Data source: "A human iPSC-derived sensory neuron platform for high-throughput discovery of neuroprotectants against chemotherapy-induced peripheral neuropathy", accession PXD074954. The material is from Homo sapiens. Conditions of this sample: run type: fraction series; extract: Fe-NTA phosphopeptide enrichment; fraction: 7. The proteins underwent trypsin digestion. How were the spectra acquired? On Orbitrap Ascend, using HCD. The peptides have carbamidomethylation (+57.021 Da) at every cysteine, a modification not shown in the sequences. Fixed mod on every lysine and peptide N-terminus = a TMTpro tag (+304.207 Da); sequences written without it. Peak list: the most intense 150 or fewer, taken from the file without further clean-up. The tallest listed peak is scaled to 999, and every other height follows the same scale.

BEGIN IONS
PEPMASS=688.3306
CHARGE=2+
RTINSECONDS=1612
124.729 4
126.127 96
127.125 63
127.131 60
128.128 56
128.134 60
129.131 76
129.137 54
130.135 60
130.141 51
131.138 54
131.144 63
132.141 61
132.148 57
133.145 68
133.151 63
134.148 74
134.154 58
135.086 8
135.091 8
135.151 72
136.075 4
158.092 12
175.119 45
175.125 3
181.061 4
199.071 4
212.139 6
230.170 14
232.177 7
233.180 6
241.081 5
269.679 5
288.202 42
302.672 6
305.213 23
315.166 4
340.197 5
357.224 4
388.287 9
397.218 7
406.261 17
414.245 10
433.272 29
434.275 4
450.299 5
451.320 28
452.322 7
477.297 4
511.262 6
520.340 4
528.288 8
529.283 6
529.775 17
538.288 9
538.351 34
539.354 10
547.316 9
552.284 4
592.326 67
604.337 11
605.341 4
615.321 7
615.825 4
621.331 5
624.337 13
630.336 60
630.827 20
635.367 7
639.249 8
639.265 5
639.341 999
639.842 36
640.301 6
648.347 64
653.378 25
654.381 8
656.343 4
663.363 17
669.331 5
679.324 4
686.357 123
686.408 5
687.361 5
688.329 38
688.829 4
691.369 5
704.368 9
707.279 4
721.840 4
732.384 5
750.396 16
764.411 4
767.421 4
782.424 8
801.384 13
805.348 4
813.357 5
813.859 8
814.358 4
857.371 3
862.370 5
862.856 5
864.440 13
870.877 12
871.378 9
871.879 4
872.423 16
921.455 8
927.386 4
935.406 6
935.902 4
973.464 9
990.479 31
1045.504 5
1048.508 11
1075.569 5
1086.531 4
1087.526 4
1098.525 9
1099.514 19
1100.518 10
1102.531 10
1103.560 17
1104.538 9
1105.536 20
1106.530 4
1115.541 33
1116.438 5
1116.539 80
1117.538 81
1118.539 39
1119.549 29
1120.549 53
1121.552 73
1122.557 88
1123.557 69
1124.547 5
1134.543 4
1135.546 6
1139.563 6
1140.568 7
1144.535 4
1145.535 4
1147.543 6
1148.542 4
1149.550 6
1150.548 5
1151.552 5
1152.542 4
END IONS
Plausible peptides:
1. TADASNGS[Phospho]LR (confidence 99%)
Calculated monoisotopic mass: 1374.6465 Da
Precursor error: +0.1 ppm
Matched intensity: 67%
Bond coverage: 9 of 9
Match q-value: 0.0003
Neutral mass: 1374.647 Da
Residues whose order the peaks leave open: none
Labelled peaks: 175.119 y_1+; 288.202 y_2+; 406.261 b_1+; 477.297 b_2+; 592.326 b_3+; 663.363 b_4+; 750.396 b_5+; 864.440 b_6+; 921.455 b_7+; 158.092 y_1-NH3+; 357.224 y_3-H3PO4+; 414.245 y_4-H3PO4+; 528.288 y_5-H3PO4+; 615.321 y_6-H3PO4+; 686.357 y_7-H3PO4+; 801.384 y_8-H3PO4+; 872.423 y_9-H3PO4+; 732.384 b_5-H2O+; 990.479 b_8-H3PO4+; 1103.560 b_9-H3PO4+; 635.367 a_4+; 639.341 parent-H3PO4++; 679.324 parent-H2O++; 688.329 parent++; 305.213 cleaved tag; 126.127 reporter ion; 127.125 reporter ion; 127.131 reporter ion; 128.128 reporter ion; 128.134 reporter ion; 129.131 reporter ion; 129.137 reporter ion; 130.135 reporter ion; 130.141 reporter ion; 131.138 reporter ion; 131.144 reporter ion; 132.141 reporter ion; 132.148 reporter ion; 133.145 reporter ion; 133.151 reporter ion; 134.148 reporter ion; 134.154 reporter ion; 135.151 reporter ion; 639.842 parent-H3PO4++ M+1; 687.361 y_7-H3PO4+ M+1; 688.829 parent++ M+1